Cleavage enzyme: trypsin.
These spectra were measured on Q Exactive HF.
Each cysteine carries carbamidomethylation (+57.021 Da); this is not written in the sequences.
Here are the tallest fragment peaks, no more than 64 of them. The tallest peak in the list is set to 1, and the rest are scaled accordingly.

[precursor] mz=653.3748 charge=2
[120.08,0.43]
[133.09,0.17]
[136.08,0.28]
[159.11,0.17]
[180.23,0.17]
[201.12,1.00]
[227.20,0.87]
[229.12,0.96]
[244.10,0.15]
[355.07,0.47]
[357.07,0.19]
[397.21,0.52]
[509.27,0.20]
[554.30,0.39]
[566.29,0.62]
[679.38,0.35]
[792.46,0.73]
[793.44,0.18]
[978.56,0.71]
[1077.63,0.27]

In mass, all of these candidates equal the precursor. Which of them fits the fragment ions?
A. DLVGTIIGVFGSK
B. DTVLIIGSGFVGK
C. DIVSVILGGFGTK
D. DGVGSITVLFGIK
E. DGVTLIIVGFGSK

C.

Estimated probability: 99%
Identified fragments:
ion	m/z
imm(F)	120.08
a2	201.12
b2	229.12
b4-18	397.21
y5	509.27
y6	566.29
y7	679.38
y8	792.46
y10	978.56
y11	1077.63